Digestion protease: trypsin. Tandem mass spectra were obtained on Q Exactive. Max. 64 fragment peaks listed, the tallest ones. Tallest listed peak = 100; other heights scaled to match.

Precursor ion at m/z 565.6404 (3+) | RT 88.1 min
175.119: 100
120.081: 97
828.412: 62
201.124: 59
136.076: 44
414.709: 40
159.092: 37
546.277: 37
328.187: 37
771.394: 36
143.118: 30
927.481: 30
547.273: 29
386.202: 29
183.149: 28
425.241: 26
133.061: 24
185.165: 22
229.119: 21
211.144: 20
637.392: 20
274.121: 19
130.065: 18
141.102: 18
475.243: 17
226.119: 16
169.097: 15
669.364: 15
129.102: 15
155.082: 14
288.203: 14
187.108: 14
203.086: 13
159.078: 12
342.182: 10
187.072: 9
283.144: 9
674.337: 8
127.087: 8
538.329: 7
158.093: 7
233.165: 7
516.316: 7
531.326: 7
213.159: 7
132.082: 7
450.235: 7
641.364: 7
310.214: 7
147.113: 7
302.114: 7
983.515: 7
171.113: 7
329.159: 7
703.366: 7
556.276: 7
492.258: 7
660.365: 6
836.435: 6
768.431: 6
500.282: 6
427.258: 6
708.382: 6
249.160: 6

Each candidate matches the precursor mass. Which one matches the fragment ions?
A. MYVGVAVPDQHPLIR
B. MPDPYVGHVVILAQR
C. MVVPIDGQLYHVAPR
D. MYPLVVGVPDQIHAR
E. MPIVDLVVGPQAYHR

E
b and y ions with a match: 2 for A, 1 for B, 1 for C, 2 for D and 13 for E.

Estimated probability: 0.99
Annotated peaks: immonium Y = 136.076 | y1-NH3 = 158.093 | y1 = 175.119 | int. PIV = 310.214 | int. IVD = 328.187 | y5-NH3++ = 329.159 | b3 = 342.182 | y6++ = 386.202 | y7++ = 414.709 | int. PIVD = 425.241 | int. VDLV = 427.258 | y3 = 475.243 | y4 = 546.277 | b5 = 556.276 | int. PIVDLV = 637.392 | b6 = 669.364 | y5 = 674.337 | b7 = 768.431 | y6 = 771.394 | y7 = 828.412 | y8 = 927.481